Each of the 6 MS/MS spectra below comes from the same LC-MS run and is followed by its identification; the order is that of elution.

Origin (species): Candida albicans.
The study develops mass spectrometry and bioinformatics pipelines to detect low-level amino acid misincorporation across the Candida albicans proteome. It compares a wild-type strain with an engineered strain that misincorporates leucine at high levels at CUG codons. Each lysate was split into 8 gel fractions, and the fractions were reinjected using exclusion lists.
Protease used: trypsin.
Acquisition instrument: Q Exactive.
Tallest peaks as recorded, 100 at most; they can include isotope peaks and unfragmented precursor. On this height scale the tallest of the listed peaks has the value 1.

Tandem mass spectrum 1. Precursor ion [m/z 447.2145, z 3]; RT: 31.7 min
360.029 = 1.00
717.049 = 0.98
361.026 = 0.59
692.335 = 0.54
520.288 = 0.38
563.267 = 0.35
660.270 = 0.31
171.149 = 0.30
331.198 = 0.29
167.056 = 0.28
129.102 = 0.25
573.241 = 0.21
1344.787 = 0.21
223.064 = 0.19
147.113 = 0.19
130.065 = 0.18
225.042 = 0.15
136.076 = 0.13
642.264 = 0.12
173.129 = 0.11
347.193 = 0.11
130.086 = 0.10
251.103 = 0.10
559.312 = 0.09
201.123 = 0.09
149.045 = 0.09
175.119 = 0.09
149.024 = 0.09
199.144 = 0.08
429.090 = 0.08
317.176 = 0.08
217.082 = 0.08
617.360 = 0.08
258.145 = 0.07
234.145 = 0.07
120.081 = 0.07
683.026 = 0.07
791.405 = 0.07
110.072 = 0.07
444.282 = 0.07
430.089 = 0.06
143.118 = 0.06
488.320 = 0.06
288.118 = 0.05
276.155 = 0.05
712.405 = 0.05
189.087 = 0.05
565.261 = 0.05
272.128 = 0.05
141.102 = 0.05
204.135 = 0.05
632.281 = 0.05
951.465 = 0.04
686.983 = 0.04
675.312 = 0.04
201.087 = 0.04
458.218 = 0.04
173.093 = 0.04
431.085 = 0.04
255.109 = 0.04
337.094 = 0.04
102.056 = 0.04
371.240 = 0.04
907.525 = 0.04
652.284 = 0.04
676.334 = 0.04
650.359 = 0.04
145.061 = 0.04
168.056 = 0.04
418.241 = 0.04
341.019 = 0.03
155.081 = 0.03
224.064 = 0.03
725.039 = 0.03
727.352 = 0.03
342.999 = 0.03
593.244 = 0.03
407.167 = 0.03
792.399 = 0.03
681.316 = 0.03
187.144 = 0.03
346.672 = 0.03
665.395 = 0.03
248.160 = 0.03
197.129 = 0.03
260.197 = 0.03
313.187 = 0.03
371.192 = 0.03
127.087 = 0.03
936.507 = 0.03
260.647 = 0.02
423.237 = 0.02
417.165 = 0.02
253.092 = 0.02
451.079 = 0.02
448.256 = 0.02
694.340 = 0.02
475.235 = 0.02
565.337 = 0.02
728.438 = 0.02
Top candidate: GPHDWSTDLPSK, probability 90%
Assigned peaks: y3 (331.198), y1-H2O (129.102), y1 (147.113), y1-NH3 (130.086), y5 (559.312), y2 (234.145), H immonium (110.072), y4 (444.282), b5-H2O++ (288.118), b2 (155.081), b5 (593.244), b4 (407.167), y3-H2O (313.187), a2 (127.087)
Another precursor seems to contribute: DRWDSISEAEK/3 at m/z 445.88, with y2 (276.155), y3 (347.193), b3 (458.218), y5 (563.267), b4 (573.241), b5 (660.270)

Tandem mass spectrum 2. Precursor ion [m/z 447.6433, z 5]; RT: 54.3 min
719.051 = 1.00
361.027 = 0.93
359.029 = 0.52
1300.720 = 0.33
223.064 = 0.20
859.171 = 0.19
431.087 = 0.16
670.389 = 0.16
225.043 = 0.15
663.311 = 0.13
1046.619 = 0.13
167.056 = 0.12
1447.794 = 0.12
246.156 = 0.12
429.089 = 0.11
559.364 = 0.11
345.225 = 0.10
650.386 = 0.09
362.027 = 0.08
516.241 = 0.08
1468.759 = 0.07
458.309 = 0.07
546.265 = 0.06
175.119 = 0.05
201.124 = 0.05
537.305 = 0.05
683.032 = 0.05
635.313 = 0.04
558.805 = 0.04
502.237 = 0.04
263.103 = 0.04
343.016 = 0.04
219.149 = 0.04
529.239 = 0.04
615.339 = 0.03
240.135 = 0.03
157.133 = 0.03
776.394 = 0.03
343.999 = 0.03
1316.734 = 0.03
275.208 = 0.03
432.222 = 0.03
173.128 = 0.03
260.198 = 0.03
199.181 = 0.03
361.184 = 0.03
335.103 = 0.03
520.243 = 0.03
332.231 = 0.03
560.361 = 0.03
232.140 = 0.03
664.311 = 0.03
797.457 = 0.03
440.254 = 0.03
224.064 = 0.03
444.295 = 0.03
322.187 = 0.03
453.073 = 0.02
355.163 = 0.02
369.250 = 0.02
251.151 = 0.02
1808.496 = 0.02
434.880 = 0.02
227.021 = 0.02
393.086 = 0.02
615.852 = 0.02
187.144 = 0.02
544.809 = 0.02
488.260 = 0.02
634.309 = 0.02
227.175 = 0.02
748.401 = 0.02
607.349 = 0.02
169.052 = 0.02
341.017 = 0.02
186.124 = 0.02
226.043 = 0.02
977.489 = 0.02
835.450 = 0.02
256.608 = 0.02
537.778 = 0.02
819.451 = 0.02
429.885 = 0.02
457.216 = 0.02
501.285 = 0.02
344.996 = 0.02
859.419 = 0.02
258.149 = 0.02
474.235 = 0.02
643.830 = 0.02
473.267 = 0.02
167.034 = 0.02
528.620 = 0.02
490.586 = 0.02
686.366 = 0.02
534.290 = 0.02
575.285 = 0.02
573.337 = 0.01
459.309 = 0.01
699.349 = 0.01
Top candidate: IC[+57.0215]KVDHHILLAFAGLNADAR, probability 90%
Assigned peaks: b11 (1300.720), b12 (1447.794), y2 (246.156), y5 (546.265), y1 (175.119), b9++ (558.805), y5-NH3 (529.239), b10++ (615.339), y4 (432.222), y3 (361.184), b4++ (251.151), y12-H2O++ (607.349), b4 (501.285), y7-NH3 (699.349)

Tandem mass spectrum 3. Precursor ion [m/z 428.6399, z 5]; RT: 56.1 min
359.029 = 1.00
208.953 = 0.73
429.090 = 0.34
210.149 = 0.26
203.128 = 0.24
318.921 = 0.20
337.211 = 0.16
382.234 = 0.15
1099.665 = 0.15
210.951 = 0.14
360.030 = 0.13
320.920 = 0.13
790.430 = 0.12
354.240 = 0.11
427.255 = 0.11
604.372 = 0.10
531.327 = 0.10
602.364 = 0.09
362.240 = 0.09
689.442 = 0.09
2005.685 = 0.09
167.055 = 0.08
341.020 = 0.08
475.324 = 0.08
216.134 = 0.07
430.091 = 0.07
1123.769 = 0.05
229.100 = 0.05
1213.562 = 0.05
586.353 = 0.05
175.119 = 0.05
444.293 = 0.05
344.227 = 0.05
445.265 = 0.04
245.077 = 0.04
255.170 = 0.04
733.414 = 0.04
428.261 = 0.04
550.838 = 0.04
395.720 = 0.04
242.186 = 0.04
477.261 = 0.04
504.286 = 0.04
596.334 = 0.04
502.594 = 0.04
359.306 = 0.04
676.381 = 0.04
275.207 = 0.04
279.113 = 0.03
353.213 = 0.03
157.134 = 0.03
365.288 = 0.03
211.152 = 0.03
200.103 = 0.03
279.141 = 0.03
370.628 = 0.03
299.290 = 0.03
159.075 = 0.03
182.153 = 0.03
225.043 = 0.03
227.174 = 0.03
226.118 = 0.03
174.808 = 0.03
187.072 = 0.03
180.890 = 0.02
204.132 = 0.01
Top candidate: IKLFDELKAQYGEEISKK, probability 90%
Assigned peaks: y7 (790.430), y5 (604.372), y3 (362.240), y4 (475.324), y5-H2O (586.353), y3-H2O (344.227), y6 (733.414), y7++ (395.720), b2 (242.186), y2 (275.207)

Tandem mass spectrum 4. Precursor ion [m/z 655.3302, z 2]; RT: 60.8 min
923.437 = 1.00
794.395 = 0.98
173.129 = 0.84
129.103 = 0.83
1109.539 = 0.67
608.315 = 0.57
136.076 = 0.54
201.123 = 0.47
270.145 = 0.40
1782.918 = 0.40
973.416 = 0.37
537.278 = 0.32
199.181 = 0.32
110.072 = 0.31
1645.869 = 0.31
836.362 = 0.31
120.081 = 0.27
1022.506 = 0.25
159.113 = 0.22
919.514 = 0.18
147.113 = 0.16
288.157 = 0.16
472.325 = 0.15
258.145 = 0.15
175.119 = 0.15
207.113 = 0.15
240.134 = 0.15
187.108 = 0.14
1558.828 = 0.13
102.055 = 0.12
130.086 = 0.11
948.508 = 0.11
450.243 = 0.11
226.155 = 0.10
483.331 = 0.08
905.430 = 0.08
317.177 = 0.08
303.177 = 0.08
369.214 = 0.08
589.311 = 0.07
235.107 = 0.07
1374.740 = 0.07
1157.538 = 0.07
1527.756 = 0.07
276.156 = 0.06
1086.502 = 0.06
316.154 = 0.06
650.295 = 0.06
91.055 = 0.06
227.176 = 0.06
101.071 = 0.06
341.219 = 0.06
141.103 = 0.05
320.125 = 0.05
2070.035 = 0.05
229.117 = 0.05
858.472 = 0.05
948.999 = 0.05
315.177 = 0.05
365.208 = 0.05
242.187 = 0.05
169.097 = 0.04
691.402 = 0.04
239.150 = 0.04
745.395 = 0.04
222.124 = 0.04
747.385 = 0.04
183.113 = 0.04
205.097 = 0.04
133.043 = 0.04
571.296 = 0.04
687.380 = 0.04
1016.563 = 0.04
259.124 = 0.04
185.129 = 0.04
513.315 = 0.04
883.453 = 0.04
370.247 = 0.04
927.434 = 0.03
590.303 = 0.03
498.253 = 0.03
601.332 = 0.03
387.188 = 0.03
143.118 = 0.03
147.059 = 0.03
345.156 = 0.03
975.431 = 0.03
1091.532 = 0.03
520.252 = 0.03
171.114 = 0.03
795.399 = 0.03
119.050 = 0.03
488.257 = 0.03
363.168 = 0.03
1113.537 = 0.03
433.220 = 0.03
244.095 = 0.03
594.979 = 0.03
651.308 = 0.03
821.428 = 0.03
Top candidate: SLSVEWASFGAR, probability 99%
Assigned peaks: y8 (923.437), y7 (794.395), a2 (173.129), y10 (1109.539), y6 (608.315), b2 (201.123), b3-H2O (270.145), y5 (537.278), F immonium (120.081), y9 (1022.506), int SV-CO (159.113), b3 (288.157), y1 (175.119), int SF-CO (207.113), int SV (187.108), E immonium (102.055), y4 (450.243), y8-H2O (905.430), y3 (303.177), b4-H2O (369.214), int SF (235.107), int VE (229.117), int SV-H2O (169.097), b2-H2O (183.113), int FG (205.097), y6-H2O (590.303), b5-H2O (498.253), int WAS (345.156), y10-H2O (1091.532), y5-NH3 (520.252), y7 isotope (795.399), int ASFG (363.168), y4-NH3 (433.220)

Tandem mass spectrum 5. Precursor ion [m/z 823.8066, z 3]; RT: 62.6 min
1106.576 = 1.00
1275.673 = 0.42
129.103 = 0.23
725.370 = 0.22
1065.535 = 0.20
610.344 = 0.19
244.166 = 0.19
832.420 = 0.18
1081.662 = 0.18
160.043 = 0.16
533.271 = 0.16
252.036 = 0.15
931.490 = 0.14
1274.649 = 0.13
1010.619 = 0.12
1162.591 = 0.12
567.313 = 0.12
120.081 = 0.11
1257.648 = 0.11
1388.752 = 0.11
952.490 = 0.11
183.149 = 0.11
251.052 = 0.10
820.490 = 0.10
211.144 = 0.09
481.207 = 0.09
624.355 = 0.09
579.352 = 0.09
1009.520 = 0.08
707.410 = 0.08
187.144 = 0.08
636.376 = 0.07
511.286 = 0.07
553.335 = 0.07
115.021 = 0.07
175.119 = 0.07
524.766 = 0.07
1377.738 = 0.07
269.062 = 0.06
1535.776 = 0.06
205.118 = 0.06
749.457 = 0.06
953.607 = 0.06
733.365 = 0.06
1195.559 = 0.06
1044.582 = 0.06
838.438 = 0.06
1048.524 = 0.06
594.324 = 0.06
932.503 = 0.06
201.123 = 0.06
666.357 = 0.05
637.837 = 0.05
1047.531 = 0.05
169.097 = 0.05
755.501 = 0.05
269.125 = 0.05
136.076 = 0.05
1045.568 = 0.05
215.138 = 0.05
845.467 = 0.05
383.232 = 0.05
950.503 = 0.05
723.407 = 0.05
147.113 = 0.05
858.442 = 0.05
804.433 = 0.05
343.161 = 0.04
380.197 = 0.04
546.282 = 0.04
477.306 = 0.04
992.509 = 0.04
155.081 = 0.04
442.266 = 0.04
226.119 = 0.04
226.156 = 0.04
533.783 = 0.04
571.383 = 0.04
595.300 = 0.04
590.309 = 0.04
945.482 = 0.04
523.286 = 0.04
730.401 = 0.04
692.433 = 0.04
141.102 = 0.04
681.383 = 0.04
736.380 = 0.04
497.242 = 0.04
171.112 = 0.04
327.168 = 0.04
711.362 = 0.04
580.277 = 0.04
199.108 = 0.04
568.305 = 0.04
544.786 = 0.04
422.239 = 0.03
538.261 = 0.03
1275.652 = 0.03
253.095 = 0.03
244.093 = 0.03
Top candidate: NKDKVHDLDPLLAGPTAIITIPK, probability 99%
Assigned peaks: b11 (1275.673), y1-H2O (129.103), b9 (1065.535), y2 (244.166), y11 (1081.662), b9++ (533.271), y10 (1010.619), b10 (1162.591), b12 (1388.752), int HDLD (481.207), y9 (953.607), b9-H2O (1047.531), y7 (755.501), int PTAI (383.232), b8 (950.503), y1 (147.113), y9++ (477.306), b2-NH3 (226.119), y2-H2O (226.156), y5 (571.383), b13++ (730.401), int AGPT (327.168), b5-NH3 (568.305)

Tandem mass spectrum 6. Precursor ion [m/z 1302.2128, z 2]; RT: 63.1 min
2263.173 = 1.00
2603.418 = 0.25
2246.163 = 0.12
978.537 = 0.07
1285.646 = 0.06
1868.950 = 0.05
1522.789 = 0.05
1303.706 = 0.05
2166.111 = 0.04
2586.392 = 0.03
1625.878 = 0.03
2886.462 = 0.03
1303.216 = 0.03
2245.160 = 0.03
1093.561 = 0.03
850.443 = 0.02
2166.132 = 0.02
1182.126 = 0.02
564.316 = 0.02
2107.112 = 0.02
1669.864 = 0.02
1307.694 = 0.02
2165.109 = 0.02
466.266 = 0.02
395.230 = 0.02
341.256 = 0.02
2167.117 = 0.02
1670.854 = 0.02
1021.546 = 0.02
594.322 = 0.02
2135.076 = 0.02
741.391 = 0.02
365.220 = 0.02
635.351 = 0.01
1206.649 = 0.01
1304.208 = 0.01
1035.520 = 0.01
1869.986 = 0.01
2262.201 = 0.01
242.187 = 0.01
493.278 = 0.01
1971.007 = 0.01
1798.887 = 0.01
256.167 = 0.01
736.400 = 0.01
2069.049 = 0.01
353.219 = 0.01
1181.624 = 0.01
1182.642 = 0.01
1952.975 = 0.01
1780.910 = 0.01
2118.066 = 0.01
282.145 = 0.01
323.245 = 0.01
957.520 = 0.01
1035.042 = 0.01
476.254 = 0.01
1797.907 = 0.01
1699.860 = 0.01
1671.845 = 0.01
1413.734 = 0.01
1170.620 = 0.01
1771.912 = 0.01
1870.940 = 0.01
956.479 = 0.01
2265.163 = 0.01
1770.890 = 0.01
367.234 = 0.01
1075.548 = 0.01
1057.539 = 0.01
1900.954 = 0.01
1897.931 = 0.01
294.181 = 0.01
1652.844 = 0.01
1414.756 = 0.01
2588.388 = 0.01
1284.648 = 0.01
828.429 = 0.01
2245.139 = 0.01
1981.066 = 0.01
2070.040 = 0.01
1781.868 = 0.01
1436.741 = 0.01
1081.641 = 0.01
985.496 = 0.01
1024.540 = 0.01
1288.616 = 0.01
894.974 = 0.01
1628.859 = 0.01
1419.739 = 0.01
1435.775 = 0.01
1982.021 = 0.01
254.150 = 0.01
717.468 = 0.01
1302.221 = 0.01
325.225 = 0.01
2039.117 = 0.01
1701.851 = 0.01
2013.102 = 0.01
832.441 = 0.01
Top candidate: LKVPPSIAQFSQTLDKNTAAQAFK, probability 99%
Assigned peaks: y21 (2263.173), p (2603.418), y21-NH3 (2246.163), y9 (978.537), y17 (1868.950), y14 (1522.789), y20 (2166.111), b15 (1625.878), y21-H2O (2245.160), y10 (1093.561), y8 (850.443), y22++ isotope (1182.126), y5 (564.316), y15 (1669.864), y12 (1307.694), int PPSIA (466.266), int PPSI (395.230), b3 (341.256), y20 isotope (2167.117), y15 isotope (1670.854), int PPSIAQ (594.322), y3 (365.220), y6 (635.351), y11 (1206.649), b2 (242.187), y4 (493.278), y7 (736.400), y19 (2069.049), y22++ (1181.624), int PPS (282.145), b3-H2O (323.245), y19++ (1035.042), y4-NH3 (476.254), y16 (1797.907), y15 2nd isotope (1671.845), y10-H2O (1075.548), y2 (294.181), y15-NH3 (1652.844), y19 isotope (2070.040), b10 (1081.641), y18 (1982.021), b7-H2O (717.468), p++ (1302.221), int KVP (325.225), y8-H2O (832.441)